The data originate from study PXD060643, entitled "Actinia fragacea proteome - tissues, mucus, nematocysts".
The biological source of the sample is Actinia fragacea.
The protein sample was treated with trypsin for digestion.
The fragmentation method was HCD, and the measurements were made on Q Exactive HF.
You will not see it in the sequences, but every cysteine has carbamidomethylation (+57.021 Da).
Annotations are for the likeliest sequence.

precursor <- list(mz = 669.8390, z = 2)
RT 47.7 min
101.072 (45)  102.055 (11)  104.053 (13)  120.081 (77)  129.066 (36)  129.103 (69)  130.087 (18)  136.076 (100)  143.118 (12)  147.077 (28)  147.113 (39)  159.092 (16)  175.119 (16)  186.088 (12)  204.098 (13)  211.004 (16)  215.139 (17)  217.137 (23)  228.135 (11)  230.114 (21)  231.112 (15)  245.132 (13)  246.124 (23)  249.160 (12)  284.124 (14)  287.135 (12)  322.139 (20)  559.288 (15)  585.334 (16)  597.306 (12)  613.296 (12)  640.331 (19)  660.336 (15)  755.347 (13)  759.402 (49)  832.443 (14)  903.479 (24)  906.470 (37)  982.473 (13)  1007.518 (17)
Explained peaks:
101.072	immonium Q
120.081	immonium F
129.066	y2-H2O
147.077	y2
186.088	y3-H2O
204.098	y3
284.124	PAD internal
287.135	TQG internal
559.288	b5
660.336	b6
759.402	b7
906.470	b8
1007.518	b9
Suggested sequence: KPADFTVFTQGAG
Confidence in the match: 99%
Molecular formula: C61H91N15O19; Calculated mass: 1337.6616 Da; Precursor mass error: +1.4 ppm; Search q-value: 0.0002; From protein: Filamin-A-like (LOC116305872, A0A6P8IWE9); Position in protein: 285-297; Specificity: one end was not made by the enzyme; Stretches of unproven order: K1-F5, A12-G13